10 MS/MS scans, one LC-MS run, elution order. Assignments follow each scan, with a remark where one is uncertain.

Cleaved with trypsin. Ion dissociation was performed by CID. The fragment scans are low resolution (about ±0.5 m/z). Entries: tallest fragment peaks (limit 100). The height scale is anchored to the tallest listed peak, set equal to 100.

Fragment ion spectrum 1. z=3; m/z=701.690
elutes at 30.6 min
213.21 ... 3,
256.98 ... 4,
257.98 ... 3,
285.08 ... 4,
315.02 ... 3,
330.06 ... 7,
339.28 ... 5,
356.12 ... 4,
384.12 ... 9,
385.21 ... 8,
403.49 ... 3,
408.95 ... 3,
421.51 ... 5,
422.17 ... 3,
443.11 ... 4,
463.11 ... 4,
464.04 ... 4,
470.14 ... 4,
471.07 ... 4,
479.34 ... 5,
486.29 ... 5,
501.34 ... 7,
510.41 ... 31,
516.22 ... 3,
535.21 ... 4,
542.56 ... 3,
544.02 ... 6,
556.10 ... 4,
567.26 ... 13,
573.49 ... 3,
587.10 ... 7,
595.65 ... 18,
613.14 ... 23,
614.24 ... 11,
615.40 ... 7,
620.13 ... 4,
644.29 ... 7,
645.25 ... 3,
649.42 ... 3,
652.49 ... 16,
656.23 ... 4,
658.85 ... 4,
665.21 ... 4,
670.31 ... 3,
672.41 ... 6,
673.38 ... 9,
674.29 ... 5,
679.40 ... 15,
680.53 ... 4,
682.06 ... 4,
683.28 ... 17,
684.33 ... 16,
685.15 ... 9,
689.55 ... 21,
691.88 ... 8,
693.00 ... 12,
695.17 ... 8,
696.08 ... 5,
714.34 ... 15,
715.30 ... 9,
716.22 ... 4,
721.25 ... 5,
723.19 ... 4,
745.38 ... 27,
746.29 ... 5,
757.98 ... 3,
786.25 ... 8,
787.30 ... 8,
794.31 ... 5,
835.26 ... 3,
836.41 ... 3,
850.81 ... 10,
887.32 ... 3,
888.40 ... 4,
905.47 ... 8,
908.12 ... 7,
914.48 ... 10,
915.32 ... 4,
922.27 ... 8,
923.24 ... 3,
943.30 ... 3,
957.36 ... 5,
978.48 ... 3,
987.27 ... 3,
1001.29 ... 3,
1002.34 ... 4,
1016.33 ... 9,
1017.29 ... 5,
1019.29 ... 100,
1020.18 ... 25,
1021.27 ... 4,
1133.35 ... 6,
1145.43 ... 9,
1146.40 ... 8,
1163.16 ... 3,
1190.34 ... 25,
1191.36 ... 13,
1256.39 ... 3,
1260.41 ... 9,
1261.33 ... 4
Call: IRDQMAATEQ[Deamidated]DKTPLQQK with an M+1 precursor
How sure: fairly confident, 90%
PTMs: deamidation on Q10 | Chemical formula: C87H148N26O32S | Residues the ladder does not order: I1-M5, L15-Q16
Ions assigned: 516.22 = y4, 567.26 = b15^3 or y15-H2O^3, 613.14 = y5, 614.24 = y5 M+1, 644.29 = b5, 645.25 = b5 M+1, 658.85 = y11^2, 714.34 = y6, 745.38 = b13^2, 786.25 = b7, 887.32 = b8, 905.47 = b16-H2O^2, 914.48 = b16^2, 957.36 = y8, 978.48 = b17^2, 1016.33 = b9, 1017.29 = b9 M+1, 1145.43 = b10, 1146.40 = b10 M+1, 1260.41 = b11, 1261.33 = b11 M+1

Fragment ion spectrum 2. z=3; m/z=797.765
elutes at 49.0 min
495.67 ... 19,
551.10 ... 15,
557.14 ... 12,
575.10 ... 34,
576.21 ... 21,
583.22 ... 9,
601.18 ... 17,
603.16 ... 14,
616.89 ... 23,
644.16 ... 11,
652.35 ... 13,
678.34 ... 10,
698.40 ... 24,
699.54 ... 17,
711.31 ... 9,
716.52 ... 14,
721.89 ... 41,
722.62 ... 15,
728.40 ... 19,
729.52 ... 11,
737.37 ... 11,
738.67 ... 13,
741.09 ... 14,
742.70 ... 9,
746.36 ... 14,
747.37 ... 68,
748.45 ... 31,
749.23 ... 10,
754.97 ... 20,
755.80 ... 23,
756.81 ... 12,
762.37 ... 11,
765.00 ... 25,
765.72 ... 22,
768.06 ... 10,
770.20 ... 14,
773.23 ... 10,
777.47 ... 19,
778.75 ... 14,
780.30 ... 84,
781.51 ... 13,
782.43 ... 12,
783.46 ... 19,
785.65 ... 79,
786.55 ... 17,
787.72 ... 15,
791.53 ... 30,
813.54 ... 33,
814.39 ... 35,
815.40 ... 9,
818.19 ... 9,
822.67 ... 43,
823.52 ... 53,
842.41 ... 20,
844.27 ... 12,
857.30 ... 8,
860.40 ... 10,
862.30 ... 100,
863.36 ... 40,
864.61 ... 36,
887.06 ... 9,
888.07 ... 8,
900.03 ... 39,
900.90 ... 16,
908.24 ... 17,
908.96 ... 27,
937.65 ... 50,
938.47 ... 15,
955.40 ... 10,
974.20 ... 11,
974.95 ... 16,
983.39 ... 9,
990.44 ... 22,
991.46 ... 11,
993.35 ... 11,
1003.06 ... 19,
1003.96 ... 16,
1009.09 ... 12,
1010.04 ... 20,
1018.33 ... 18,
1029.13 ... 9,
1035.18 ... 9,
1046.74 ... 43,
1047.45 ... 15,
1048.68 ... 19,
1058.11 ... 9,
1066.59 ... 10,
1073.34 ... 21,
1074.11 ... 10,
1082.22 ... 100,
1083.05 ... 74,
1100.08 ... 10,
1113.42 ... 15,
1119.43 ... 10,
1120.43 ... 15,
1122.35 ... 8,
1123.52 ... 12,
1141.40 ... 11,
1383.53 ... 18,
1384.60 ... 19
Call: QVASMTKPTTIIEKN[Deamidated]GDTITIK with an M+1 precursor
How sure: fairly confident, 90%
PTMs: deamidation on N15 | Chemical formula: C103H180N26O36S | Residues the ladder does not order: Q1-V2, P8-I11, G16-D17, T18-K22
Ions assigned: 575.10 = y5, 601.18 = b6-NH3, 616.89 = y11^2, 721.89 = y20^3, 746.36 = b7, 747.37 = y7, 748.45 = y7 M+1, 765.00 = b14^2, 791.53 = p-H2O^3, 822.67 = b15^2 or y15^2, 862.30 = y8, 863.36 = y8 M+1, 887.06 = y16^2, 937.65 = y17^2, 990.44 = y9, 991.46 = y9 M+1, 1003.06 = y18^2, 1046.74 = y19^2, 1082.22 = y20^2, 1119.43 = y10

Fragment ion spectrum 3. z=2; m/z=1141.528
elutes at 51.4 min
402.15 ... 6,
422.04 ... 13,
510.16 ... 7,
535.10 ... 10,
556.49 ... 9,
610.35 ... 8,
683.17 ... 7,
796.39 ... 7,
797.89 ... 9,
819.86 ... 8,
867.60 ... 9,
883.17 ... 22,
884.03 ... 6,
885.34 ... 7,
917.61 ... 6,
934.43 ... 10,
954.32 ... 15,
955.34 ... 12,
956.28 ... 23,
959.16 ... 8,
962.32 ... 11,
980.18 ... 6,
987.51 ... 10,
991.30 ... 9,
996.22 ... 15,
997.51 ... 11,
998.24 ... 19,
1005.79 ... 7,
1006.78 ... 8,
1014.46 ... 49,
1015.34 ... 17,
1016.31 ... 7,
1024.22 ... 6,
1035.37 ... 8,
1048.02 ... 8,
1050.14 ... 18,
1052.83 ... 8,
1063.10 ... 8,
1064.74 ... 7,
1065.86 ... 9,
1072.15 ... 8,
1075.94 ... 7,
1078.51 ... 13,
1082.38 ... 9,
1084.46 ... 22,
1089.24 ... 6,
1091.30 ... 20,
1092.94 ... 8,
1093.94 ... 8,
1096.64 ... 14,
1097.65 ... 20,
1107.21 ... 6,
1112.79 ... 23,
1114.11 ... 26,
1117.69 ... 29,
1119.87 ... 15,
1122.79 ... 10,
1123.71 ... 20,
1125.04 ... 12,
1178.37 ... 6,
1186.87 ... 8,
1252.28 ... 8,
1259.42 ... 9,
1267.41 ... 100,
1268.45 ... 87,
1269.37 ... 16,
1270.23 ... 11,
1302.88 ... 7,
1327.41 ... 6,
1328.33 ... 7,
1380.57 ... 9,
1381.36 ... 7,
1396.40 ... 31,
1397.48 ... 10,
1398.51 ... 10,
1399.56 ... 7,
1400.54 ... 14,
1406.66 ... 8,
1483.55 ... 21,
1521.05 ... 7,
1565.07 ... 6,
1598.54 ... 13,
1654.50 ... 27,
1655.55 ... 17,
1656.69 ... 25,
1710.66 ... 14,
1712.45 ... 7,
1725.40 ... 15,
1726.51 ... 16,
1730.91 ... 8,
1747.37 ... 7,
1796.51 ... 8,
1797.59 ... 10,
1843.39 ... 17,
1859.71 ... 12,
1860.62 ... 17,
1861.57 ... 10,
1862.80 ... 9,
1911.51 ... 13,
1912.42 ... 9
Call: VTAVNAAGNSEPSEASNFISC[Carbamidomethyl]R with an M+1 precursor
How sure: leaning, 80%
Ions assigned: 422.04 = y3, 535.10 = y4, 796.39 = y6, 883.17 = y7, 884.03 = y7 M+1, 885.34 = b10, 954.32 = y8, 996.22 = b11-H2O or y19-H2O^2, 1014.46 = b11, 1015.34 = b11 M+1, 1091.30 = y21^2, 1267.41 = y11, 1268.45 = y11 M+1, 1327.41 = b14, 1380.57 = b15-H2O, 1396.40 = y12, 1397.48 = y12 M+1, 1483.55 = y13, 1654.50 = y15, 1655.55 = y15 M+1, 1725.40 = y16, 1726.51 = y16 M+1, 1796.51 = y17, 1797.59 = y17 M+1, 1859.71 = b19, 1860.62 = b19 M+1

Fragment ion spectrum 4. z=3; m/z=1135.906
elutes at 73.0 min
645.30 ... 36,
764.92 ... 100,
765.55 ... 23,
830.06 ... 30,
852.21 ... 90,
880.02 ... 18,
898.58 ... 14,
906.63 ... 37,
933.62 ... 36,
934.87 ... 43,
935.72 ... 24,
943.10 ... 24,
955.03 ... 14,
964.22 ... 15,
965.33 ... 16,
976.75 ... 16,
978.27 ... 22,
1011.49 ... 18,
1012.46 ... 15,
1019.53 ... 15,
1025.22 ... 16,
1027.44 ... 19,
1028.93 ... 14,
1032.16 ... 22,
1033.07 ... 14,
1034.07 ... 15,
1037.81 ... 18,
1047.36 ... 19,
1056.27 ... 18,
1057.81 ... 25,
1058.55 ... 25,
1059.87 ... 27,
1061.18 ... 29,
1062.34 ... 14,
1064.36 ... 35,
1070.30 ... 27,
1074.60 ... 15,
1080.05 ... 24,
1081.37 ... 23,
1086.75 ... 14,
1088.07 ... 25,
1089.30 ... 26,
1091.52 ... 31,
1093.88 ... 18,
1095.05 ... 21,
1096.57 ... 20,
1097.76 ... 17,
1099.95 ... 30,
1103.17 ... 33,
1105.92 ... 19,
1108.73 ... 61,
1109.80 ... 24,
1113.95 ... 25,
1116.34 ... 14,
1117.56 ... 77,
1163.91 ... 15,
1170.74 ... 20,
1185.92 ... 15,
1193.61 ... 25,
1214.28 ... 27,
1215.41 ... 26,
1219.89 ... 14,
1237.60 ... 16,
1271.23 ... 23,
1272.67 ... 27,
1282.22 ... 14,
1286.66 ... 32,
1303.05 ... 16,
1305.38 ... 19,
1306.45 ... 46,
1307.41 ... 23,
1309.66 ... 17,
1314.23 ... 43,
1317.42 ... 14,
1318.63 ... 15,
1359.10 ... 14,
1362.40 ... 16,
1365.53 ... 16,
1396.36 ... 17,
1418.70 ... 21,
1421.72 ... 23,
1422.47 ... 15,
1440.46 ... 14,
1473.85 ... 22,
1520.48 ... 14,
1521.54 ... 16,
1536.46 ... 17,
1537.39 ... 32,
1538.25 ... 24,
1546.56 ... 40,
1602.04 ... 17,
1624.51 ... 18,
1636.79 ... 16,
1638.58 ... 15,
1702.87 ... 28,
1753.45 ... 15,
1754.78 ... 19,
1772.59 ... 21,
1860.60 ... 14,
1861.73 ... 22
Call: DVVM[Oxidation]TDTSITEEQAGPGEPAAPFFISKPVVQK with an M+1 precursor
How sure: fairly confident, 90%
PTMs: oxidation on M4 | Chemical formula: C151H238N36O51S | Residues the ladder does not order: D1-V2, M4-T7, S8-I9, E11-A14, P16-E18, P19-A21, P22-F24, I25-K32
Ions assigned: 645.30 = y11^2, 764.92 = y14^2, 898.58 = y8, 906.63 = y17^2, 934.87 = y18^2, 1064.36 = y30^3, 1163.91 = y22^2, 1214.28 = y23^2, 1314.23 = y25^2, 1546.56 = y29^2

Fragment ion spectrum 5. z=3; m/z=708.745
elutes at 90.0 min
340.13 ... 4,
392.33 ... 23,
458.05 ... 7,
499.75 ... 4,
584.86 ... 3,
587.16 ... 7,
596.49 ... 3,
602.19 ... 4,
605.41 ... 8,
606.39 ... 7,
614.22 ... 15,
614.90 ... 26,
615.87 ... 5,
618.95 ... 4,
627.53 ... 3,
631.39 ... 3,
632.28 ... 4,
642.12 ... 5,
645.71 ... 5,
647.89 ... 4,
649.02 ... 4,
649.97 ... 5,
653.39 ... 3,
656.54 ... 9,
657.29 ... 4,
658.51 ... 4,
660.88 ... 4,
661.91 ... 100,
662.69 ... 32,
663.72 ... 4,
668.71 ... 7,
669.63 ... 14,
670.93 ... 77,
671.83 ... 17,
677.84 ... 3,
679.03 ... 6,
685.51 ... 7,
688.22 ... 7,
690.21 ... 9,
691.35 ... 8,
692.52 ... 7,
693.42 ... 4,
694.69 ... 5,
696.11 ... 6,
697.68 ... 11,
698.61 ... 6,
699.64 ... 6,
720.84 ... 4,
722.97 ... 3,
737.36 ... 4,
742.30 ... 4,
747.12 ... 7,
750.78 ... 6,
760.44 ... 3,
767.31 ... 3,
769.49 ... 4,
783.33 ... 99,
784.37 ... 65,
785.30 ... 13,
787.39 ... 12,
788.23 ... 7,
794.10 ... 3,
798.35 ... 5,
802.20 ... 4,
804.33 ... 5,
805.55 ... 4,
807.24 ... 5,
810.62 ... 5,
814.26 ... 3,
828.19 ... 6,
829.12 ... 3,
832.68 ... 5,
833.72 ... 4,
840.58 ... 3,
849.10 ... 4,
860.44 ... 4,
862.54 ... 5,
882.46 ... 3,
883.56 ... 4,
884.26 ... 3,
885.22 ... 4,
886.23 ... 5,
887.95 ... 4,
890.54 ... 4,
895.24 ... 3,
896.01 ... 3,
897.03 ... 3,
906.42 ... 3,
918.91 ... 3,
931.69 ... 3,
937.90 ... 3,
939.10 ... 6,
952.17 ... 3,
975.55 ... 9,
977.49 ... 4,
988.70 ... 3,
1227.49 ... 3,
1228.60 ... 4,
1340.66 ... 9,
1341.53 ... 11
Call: GIFEALRPLETLPVEGLIR with an M+1 precursor
How sure: tentative, 55%
Not ruled out: GIFEALR[Deamidated]PLETLPVEGLIR (doubtful, 20%)
The extra dalton could be deamidation or an isotope peak.
Ions assigned for the leading candidate: 392.33 = y7^2, 587.16 = y5, 614.22 = b11^2, 631.39 = b6, 661.91 = b12-H2O^2, 670.93 = b12^2, 783.33 = y7, 784.37 = y7 M+1, 787.39 = b7, 788.23 = b7 M+1, 975.55 = b18^2, 1227.49 = b11, 1340.66 = b12

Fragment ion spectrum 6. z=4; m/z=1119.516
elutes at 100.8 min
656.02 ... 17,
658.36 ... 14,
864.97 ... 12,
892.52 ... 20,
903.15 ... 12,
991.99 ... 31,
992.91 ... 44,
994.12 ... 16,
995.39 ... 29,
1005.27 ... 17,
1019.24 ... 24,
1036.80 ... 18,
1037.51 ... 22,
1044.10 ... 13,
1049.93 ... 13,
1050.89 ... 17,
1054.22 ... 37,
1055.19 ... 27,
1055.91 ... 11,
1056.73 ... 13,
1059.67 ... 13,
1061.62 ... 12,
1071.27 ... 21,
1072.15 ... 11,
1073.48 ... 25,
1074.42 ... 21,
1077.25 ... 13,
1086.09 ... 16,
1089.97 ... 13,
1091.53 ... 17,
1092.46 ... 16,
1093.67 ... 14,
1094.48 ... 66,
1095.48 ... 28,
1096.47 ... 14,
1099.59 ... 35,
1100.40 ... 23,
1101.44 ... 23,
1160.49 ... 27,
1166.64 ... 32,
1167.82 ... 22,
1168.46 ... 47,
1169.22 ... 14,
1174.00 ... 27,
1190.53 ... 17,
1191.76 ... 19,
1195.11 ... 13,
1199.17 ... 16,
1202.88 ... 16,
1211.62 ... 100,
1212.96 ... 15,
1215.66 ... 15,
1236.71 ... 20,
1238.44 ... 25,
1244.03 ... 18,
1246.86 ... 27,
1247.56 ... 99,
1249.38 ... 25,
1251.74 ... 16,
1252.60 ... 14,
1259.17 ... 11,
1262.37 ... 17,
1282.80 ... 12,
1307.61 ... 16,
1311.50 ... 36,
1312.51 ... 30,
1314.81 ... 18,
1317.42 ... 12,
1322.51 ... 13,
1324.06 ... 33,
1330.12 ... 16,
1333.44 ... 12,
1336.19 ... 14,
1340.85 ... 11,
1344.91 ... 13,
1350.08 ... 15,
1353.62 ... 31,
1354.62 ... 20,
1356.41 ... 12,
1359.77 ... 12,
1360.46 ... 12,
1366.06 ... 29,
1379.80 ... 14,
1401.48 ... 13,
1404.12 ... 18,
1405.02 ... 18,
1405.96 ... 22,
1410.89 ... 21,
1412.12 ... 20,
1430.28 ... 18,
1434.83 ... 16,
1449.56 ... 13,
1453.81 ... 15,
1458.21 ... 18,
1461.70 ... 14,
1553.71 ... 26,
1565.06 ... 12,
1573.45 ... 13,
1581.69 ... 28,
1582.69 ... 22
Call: TSVSEMLETLSDDDFVNVASFNSNAQDVSC[Carbamidomethyl]FQHLVQAN[Deamidated]VR
How sure: doubtful, 15%
Not ruled out: TSVSEMLETLSDDDFVNVASFNSNAQDVSC[Carbamidomethyl]FQHLVQ[Deamidated]ANVR (doubtful, 10%); TSVSEMLETLSDDDFVNVASFNSNAQDVSC[Carbamidomethyl]FQ[Deamidated]HLVQANVR (doubtful, 10%); TSVSEMLETLSDDDFVNVASFNSN[Deamidated]AQDVSC[Carbamidomethyl]FQHLVQANVR (doubtful, 5%)
The site of the modification is ambiguous.
Ions assigned for the leading candidate: 991.99 = b18^2, 1071.27 = b20^2, 1073.48 = b10-H2O, 1074.42 = b10-H2O M+1, 1091.53 = b10, 1094.48 = y19^2, 1166.64 = y31^3, 1168.46 = y20^2, 1211.62 = y21^2, 1247.56 = y22^2, 1353.62 = y24^2

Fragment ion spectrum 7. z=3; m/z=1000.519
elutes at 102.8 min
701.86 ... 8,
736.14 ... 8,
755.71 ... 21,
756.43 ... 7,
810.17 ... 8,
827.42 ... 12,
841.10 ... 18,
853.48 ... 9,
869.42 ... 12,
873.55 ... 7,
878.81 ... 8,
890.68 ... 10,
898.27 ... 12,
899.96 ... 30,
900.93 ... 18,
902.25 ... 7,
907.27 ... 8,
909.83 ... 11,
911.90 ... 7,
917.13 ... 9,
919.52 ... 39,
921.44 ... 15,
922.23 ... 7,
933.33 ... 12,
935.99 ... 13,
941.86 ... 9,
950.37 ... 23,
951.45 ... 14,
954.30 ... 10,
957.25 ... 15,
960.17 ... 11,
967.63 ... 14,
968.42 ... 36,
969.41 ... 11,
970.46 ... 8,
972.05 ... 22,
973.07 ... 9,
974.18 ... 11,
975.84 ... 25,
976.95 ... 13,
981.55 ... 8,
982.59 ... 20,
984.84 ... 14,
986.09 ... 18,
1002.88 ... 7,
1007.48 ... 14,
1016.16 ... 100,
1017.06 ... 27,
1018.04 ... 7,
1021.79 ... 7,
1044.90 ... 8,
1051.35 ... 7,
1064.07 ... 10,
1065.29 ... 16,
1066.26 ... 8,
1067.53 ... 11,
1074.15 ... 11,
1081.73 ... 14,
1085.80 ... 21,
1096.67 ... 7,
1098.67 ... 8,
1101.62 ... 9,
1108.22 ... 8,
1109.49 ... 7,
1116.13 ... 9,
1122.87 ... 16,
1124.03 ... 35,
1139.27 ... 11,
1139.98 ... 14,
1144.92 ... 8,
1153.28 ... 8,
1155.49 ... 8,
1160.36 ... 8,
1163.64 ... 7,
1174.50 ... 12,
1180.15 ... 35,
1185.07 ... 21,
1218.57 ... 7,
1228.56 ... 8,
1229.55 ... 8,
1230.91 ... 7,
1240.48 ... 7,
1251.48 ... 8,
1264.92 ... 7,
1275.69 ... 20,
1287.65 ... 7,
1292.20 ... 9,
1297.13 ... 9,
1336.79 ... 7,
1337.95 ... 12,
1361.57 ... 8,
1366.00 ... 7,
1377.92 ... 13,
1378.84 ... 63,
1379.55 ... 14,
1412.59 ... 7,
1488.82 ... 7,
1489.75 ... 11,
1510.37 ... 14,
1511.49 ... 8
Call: TIIVDVLDVPGPVGIPFLSDNLTNDSC[Carbamidomethyl]K with an M+1 precursor
How sure: tentative, 50%
Ions assigned: 869.42 = b8, 950.37 = b9-H2O, 951.45 = b9-H2O M+1, 968.42 = b9, 969.41 = b9 M+1, 1016.16 = y19^2, 1065.29 = b10 or y20^2, 1081.73 = b21^2, 1122.87 = y21^2, 1153.28 = y10, 1488.82 = b15, 1510.37 = y13, 1511.49 = y13 M+1

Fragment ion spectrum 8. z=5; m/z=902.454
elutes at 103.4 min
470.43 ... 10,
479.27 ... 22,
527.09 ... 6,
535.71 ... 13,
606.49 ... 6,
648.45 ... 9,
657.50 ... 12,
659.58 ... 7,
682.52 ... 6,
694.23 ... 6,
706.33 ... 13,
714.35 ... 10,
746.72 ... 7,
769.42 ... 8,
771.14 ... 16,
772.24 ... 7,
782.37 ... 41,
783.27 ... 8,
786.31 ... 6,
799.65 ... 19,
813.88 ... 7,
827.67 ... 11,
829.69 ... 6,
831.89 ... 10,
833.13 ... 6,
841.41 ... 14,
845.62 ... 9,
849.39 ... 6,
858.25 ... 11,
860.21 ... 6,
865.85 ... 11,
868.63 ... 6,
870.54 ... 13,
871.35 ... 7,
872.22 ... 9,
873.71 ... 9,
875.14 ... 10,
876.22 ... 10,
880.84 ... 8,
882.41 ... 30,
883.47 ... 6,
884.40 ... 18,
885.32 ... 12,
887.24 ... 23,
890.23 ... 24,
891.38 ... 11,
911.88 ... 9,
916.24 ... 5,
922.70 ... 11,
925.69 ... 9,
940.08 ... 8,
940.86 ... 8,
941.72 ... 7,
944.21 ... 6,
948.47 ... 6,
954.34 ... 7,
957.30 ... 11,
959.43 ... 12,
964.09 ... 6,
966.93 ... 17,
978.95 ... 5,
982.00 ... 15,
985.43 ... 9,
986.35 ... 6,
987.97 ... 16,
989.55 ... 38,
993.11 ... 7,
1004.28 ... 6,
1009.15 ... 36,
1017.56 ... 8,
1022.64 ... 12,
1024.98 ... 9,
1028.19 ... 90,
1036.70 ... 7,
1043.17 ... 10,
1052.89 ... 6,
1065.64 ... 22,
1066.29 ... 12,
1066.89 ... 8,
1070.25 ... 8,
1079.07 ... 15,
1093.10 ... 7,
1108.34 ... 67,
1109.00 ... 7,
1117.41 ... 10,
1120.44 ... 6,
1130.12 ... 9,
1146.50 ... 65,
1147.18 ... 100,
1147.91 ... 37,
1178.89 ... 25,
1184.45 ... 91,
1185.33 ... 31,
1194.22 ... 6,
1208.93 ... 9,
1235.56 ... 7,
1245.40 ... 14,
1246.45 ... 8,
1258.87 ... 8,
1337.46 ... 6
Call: no reliable match

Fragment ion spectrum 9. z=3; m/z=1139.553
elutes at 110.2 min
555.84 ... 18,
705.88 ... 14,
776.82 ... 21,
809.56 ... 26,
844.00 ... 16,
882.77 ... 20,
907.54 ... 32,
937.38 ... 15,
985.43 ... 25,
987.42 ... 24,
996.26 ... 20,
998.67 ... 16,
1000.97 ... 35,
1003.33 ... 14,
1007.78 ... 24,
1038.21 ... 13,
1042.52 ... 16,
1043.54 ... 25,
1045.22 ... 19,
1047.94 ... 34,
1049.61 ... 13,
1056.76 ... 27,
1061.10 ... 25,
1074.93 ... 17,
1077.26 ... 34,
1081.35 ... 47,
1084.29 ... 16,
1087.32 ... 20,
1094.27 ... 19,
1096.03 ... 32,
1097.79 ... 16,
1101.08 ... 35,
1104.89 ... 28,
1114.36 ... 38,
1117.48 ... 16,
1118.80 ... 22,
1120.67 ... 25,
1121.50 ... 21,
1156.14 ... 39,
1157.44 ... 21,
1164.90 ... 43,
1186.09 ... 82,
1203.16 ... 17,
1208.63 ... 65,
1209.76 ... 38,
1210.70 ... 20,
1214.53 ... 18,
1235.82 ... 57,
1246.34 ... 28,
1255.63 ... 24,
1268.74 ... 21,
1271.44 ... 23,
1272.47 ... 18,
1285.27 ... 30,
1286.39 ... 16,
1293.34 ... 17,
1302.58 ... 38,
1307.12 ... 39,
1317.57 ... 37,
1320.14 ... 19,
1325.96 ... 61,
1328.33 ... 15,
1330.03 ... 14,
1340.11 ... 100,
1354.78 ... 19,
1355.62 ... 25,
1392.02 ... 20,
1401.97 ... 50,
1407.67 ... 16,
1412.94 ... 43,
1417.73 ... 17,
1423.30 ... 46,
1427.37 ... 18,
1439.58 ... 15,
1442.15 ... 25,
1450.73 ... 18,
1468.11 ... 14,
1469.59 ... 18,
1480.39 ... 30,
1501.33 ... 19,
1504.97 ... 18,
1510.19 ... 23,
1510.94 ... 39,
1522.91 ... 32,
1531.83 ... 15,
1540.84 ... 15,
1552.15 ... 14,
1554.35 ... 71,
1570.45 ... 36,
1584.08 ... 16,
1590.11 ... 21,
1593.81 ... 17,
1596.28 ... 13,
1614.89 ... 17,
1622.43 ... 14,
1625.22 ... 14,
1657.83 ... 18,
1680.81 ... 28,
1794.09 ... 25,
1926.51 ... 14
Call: unknown

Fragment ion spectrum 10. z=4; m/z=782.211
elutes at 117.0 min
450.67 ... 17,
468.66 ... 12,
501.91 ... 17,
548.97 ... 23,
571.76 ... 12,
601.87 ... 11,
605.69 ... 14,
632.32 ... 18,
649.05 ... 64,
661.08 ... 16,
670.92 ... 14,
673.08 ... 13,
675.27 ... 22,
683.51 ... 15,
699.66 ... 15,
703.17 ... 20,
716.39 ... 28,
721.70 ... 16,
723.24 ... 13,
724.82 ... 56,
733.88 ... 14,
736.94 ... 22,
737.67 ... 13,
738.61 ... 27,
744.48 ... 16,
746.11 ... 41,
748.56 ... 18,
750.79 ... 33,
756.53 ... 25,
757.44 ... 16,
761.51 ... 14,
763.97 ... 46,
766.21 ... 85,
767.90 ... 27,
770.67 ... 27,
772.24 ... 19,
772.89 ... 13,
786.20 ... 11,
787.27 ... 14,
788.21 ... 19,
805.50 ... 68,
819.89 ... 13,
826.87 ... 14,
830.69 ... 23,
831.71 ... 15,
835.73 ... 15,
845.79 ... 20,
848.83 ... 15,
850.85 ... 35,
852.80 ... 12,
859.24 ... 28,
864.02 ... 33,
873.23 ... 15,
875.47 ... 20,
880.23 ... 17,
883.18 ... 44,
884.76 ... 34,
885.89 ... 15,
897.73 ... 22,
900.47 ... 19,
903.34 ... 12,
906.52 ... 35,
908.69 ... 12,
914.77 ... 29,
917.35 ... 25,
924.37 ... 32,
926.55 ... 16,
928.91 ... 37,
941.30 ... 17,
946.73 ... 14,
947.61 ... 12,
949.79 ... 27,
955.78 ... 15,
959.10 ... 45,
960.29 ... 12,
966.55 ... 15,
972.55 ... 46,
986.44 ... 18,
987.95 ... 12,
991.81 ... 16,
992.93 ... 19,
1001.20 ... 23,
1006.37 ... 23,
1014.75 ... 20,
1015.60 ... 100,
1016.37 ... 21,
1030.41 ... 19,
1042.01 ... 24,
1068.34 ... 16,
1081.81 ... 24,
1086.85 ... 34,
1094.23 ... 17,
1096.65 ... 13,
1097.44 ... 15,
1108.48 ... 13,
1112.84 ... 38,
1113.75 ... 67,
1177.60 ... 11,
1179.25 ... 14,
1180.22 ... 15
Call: LRALDFTQWLMVLKISLPVIGLDELLK with an M+1 precursor
How sure: tentative, 45%
Not ruled out: LRALDFTQ[Deamidated]WLMVLKISLPVIGLDELLK (tentative, 40%)
The extra dalton could be deamidation or an isotope peak.
Ions assigned for the leading candidate: 649.05 = y12^2, 716.39 = b6, 875.47 = y16^2 or b23^3, 900.47 = y8, 928.91 = y24^3, 941.30 = y17^2, 1096.65 = y10